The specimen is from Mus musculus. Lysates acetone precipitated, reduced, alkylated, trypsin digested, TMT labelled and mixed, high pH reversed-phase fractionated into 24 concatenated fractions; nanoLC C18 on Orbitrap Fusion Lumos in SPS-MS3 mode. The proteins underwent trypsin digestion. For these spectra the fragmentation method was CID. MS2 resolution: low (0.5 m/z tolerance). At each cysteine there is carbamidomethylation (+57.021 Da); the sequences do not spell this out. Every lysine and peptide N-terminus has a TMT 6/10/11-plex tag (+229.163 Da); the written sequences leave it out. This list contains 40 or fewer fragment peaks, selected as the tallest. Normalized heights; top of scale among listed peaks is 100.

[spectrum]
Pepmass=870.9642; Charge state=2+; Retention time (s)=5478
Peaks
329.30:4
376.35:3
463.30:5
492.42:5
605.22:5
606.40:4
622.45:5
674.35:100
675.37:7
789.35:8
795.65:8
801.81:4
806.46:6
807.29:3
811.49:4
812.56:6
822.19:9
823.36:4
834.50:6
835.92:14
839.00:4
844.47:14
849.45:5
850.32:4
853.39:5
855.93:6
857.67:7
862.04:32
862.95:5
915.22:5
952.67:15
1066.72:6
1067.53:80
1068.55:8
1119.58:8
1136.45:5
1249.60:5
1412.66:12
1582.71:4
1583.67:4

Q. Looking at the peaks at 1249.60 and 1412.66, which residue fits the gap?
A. Spacing 163.06 -> tyrosine (Y), residue mass 163.06.

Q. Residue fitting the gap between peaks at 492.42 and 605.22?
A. The gap equals 112.80 and corresponds to leucine or isoleucine (L/I), which has a residue mass of 113.08.

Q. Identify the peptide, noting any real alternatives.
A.
#1 VYLW[+31.9898]EDPNSK (confidence 0.90)

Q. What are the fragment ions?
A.
m/z 376.35: y1 +K
m/z 463.30: y2 +S
m/z 674.35: y4 +PN
m/z 789.35: y5 +D
m/z 1249.60: y8 +LW[+31.9898]E
m/z 1412.66: y9 +Y
m/z 329.30: b1 +V
m/z 492.42: b2 +Y
m/z 605.22: b3 +L
m/z 1067.53: b6 +W[+31.9898]ED
m/z 1119.58: y7-NH3
m/z 862.04: precursor-H2O++
m/z 675.37: y4 isotope
m/z 1068.55: b6 isotope

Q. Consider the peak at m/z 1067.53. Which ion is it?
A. The annotation at m/z 1067.53 is b6, which stands for the first 6 residues (VYLWED), charge 1+.

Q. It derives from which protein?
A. Fatty acid synthase (Fasn, P19096), residues 958 to 967.

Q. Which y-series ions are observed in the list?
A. y1, y2, y4, y5, y8 and y9.

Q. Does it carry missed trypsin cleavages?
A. Zero.